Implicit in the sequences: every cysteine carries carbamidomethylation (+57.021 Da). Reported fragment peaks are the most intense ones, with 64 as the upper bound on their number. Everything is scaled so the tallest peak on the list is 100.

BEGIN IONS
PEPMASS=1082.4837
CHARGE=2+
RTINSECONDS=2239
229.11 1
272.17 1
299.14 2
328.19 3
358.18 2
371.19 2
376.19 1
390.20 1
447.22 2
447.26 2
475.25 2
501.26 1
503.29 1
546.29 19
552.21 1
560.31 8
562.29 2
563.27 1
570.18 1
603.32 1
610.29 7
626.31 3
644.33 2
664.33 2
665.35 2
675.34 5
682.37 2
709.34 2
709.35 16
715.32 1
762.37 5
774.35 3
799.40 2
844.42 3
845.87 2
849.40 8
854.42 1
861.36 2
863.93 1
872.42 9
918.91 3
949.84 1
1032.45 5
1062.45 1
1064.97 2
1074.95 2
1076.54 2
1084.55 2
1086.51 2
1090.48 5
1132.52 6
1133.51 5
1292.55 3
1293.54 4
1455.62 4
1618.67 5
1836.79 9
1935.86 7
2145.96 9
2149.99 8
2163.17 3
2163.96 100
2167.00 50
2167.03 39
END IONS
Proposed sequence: VEVFAYYCGPESSDGLNTR
Assignment confidence: confident
Modified residues: only the fixed ones | Elemental formula: C94H138N24O33S | Calculated monoisotopic mass: 2162.9579 Da | Precursor mass error: -2.3 ppm | Explained intensity: 57% | Precursor neutral mass: 2162.953 Da
Assignments: 2163.96: precursor | 546.29: b5 | 709.35: b6 | 872.42: b7 | 1836.79: y16 | 849.40: y8 | 560.31: y5 | 1935.86: y17 | 1132.52: y11 | 675.34: y6 | 1032.45: b8 | 1618.67: y14 | 762.37: y7 | 1455.62: y13 | 1293.54: y12 M+1 | 1292.55: y12 | 328.19: b3 | 918.91: y16++ | 844.42: a7 | 447.22: internal EVFA | 358.18: internal EVF-H2O | 447.26: a4 | 475.25: b4 | 503.29: y4 | 376.19: internal EVF | 229.11: b2 | 854.42: b7-H2O | 390.20: y3

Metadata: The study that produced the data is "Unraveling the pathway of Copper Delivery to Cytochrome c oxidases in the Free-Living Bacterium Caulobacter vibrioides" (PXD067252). The sample material stems from Caulobacter vibrioides NA1000. Sample conditions: strain: NA1000; material: whole cells. The digestion used trypsin. Instrument used: timsTOF Pro.